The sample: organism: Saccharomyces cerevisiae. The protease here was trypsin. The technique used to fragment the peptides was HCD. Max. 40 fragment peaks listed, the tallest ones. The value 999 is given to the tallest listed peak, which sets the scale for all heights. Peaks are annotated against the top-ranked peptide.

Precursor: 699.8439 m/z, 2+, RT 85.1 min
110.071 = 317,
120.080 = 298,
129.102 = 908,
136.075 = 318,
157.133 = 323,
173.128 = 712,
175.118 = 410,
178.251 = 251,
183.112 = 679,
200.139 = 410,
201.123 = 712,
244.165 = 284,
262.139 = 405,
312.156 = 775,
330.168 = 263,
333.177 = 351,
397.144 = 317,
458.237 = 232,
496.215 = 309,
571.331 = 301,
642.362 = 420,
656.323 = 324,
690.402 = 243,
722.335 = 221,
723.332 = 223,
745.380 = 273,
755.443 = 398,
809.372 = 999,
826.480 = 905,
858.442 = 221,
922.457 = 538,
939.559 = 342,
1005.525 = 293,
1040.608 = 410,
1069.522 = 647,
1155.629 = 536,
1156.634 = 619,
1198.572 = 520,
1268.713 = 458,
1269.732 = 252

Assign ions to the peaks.
F immonium = 120.080 | a2 = 173.128 | b2-H2O = 183.112 | AK internal = 200.139 | b2 = 201.123 | y2 = 262.139 | b3-H2O = 312.156 | b3 = 330.168 | y3 = 333.177 | y6 = 722.335 | y7 = 809.372 | y8 = 922.457 | y9-CH4SO = 1005.525 | y9 = 1069.522 | y10 = 1198.572

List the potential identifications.
#1 VTEFLSM[Oxidation]ELAKD (confident)